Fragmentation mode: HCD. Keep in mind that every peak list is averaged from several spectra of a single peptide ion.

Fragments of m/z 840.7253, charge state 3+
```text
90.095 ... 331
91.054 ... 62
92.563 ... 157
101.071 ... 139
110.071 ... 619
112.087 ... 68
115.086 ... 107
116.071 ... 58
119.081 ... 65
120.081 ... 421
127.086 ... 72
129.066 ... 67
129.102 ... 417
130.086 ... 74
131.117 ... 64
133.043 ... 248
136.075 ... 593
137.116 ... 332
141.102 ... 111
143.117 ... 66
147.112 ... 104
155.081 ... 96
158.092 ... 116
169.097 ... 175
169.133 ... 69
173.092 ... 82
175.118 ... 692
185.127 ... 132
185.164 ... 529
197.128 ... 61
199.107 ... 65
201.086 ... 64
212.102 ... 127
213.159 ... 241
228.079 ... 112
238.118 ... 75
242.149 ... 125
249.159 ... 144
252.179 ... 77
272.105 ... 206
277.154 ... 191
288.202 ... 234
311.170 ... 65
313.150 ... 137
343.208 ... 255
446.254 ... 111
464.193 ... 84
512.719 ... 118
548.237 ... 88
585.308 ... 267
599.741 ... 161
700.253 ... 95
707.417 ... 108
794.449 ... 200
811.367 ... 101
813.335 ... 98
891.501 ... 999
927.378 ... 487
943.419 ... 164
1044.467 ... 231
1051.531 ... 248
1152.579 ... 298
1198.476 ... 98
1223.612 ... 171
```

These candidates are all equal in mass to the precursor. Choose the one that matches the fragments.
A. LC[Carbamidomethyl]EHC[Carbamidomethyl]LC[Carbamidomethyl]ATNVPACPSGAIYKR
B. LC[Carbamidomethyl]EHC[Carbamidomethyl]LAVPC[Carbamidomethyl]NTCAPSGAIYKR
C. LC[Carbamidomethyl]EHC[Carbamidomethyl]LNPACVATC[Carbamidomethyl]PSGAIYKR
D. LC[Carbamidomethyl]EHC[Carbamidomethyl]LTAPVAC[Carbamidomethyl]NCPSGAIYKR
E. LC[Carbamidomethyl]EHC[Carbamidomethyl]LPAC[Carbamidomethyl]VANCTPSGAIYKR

The answer is C. b and y ions matched in the spectrum: 7 for A, 7 for B, 16 for C, 7 for D and 7 for E.

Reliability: 99%
Assignments:
y8	891.501
y1	175.118
H immonium	110.071
Y immonium	136.075
b7	927.378
y10	1152.579
C(cam) immonium	133.043
y9	1051.531
int. PAC	272.105
y7	794.449
int. IY	277.154
int. PA	169.097
y11	1223.612
b10++	599.741
int. IY-CO	249.159
int. GA-CO	101.071
int. PSGA	313.150
int. AI	185.127
int. NP	212.102
int. GAI	242.149
b8++	512.719
y1-NH3	158.092
y8++	446.254
int. PA-CO	141.102
y6	707.417
b10	1198.476
b6	813.335
int. AT-H2O	155.081
b5	700.253
b9++	548.237
b7++	464.193
int. AT	173.092
R-NH3 immonium	112.087
int. GA	129.066